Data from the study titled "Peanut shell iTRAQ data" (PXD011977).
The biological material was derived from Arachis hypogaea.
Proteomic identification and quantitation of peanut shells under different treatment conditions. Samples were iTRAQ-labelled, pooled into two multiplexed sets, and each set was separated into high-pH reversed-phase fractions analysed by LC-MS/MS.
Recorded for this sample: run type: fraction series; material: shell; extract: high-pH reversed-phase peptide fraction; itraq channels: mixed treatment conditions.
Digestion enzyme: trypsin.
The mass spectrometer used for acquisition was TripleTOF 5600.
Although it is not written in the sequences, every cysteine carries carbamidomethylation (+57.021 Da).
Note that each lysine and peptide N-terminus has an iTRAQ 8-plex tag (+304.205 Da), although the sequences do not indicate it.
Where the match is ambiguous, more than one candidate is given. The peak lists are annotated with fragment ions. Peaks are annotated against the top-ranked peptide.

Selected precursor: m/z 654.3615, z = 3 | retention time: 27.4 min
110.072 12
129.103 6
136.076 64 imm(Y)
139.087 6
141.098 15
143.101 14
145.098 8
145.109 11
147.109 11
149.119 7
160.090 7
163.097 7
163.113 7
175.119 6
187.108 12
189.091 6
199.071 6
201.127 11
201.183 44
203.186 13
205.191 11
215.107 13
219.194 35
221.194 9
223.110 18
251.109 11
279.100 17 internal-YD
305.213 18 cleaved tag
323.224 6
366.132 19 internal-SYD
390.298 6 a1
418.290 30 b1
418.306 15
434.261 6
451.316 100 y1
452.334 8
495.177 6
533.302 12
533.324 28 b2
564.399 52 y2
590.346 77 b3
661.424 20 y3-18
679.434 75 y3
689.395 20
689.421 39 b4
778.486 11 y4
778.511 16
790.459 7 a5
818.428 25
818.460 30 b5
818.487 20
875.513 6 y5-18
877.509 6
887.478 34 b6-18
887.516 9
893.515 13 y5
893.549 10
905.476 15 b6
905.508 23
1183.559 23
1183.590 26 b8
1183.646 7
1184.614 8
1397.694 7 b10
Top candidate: LDGVESYDVDLK
Confidence: confident, 99%
Elemental formula: C73[13C]14H141N19[15N]2O29
Monoisotopic mass: 1960.0614 Da
Backbone bonds with an ion: 11 of 11
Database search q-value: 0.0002
From protein: Copper transport protein (Ahy_A09g042585, A0A444XRZ2)
Protein positions: 27-38
Taxon: Arachis hypogaea